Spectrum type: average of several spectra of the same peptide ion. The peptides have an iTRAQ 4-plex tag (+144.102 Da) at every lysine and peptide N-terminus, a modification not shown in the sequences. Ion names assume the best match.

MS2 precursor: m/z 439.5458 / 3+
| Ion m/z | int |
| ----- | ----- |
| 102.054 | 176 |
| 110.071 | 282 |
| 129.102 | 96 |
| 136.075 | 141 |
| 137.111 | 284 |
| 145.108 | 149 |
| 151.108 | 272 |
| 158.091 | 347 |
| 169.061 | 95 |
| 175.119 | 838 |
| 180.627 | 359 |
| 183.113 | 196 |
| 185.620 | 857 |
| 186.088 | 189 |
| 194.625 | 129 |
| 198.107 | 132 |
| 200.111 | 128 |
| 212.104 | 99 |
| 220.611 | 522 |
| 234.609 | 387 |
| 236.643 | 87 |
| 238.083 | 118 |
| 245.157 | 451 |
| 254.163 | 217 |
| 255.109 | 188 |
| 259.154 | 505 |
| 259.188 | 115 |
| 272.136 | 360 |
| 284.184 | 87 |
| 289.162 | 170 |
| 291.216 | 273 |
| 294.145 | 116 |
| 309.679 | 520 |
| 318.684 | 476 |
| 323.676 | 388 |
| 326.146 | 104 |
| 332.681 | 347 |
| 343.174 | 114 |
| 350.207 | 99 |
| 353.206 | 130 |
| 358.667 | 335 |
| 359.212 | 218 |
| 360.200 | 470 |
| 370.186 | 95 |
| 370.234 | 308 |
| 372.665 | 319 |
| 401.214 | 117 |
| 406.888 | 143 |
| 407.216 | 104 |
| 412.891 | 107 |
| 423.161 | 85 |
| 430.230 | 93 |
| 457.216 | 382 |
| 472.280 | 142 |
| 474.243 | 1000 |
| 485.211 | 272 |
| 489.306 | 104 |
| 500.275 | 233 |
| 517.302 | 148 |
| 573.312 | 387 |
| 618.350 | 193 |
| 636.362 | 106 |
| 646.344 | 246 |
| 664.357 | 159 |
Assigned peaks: y1 at 175.119, y2 at 289.162, y3 at 360.200, y4 at 474.243, y5 at 573.312, b1^2 at 151.108, b2^2 at 234.609, b4^2 at 372.665, y1-NH3 at 158.091, y2-NH3 at 272.136, y3-NH3 at 343.174, y4-NH3 at 457.216, b2-H3PO4 at 370.234, b2-H3PO4^2 at 185.620, b3-H3PO4 at 517.302, b3-H3PO4^2 at 259.154, b4-H3PO4 at 646.344, b4-H3PO4^2 at 323.676, b6-H3PO4^2 at 430.230, parent-H3PO4^3 at 406.888, NA internal at 186.088, immonium E at 102.054, tag ion at 145.108, parent-H3PO4^3 isotope at 407.216
Peptide: RS[Phospho]FEVNANR (0.99)
PTMs: phosphorylation on S2 | Chemical formula: C49[13C]3H86N18[15N]O19P | Backbone bonds with an ion: 7 of 8 | Order taken from the database: F3-E4

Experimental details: The sample material stems from Plasmodium falciparum. Fragmentation was done with HCD.